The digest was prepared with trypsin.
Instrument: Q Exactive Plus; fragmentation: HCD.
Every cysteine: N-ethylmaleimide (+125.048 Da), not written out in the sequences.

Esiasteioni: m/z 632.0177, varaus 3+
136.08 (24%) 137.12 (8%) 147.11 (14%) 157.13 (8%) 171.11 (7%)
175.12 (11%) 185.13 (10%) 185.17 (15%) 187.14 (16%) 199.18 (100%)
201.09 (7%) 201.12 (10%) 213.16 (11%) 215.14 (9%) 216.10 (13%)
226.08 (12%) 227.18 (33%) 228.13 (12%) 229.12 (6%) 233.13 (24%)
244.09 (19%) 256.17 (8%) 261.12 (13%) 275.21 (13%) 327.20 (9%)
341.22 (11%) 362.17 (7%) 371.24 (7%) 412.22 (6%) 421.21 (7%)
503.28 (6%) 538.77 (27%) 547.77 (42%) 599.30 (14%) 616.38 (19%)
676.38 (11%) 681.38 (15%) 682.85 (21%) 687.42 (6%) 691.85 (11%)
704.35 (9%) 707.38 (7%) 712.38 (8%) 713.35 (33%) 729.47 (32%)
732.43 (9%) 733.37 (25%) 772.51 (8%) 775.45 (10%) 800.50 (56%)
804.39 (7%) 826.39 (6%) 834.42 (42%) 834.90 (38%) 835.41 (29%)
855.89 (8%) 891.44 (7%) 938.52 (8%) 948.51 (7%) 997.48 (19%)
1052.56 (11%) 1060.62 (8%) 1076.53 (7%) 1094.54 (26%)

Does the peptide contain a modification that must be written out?
No reportable modification.

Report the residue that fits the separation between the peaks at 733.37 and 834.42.
With a residue mass of 101.05, threonine (T) matches the gap of 101.05.

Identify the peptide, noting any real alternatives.
KLFIGGLAPYTTEENLK
Certainty: 99%
Lower-ranked matches: none in contention

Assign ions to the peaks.
147.11 y1, 503.28 y4, 733.37 y6, 834.42 y7, 997.48 y8, 1094.54 y9, 547.77 y9²⁺, 616.38 b6, 729.47 b7, 800.50 b8, 1060.62 b10, 1076.53 y9-H2O, 538.77 y9-H2O²⁺, 371.24 b3-H2O, 772.51 a8, 228.13 IGG internal, 341.22 IGGL internal, 362.17 PYT internal, 136.08 Imm-Y

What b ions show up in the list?
b6, b7, b8 and b10.